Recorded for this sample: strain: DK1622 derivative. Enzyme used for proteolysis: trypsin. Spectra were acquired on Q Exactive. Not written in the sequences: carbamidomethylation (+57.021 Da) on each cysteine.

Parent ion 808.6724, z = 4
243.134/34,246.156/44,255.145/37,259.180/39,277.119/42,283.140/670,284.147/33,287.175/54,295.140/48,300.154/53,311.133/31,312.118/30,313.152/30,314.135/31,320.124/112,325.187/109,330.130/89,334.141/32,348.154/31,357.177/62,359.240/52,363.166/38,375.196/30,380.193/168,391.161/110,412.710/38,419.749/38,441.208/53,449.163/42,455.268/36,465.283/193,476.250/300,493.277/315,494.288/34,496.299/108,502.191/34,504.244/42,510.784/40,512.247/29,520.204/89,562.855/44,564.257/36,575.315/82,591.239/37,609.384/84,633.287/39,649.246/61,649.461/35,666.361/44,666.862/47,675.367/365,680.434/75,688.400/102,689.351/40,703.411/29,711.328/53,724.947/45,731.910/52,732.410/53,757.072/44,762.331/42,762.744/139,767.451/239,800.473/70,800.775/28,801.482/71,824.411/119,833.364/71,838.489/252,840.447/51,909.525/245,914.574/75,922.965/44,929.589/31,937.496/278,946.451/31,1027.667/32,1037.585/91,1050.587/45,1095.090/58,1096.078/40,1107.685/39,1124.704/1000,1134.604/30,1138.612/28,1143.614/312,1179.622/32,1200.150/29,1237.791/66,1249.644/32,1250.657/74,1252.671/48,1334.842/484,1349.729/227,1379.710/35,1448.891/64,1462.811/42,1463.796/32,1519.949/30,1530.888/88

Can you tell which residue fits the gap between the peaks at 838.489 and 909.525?
The gap is 71.036, which matches alanine (A), residue mass 71.037.

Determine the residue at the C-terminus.
Arginine, written R.

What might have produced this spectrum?
AIDGFEAELPPMTHFILPGGTQAASALHLAR
How sure: high
Also possible: -

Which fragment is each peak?
675.367 [y14^2] | 1143.614 [y22^2] | 476.250 [a5] | 838.489 [y8] | 909.525 [y9] | 767.451 [y7] | 1349.729 [y14] | 762.744 [y22^3] | 320.124 [internal DGF] | 325.187 [internal LPGG] | 496.299 [y4] | 1037.585 [y10] | 330.130 [internal EAE] | 609.384 [y5] | 833.364 [b8] | 357.177 [b4] | 1095.090 [y21^2] | 441.208 [internal PGGTQ] | 300.154 [b3] | 711.328 [internal PPMTHF] | 732.410 [y15^2 isotope] | 731.910 [y15^2] | 359.240 [y3] | 1252.671 [y13] | 666.862 [y14-H2O^2 isotope] | 246.156 [y2] | 666.361 [y14-H2O^2] | 1462.811 [y15] | 449.163 [internal DGFE] | 504.244 [b5] | 510.784 [y10-NH3^2] | 633.287 [b6] | 419.749 [y8^2] | 455.268 [y9^2] | 564.257 [internal PPMTH] | 334.141 [internal GFE] | 348.154 [internal FEA] | 946.451 [b9] | 313.152 [internal PGGT] | 1134.604 [y22-H2O^2] | 312.118 [internal EAE-H2O] | 512.247 [internal PGGTQA] | 1200.150 [y23^2]

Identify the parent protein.
Corrinoid adenosyltransferase (MXAN_5941, Q1CZU5), residues 97 to 127.

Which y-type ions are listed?
y2, y3, y4, y5, y7, y8, y9, y10, y13, y14, y15, y21, y22 and y23.

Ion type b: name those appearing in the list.
b3, b4, b5, b6, b8 and b9.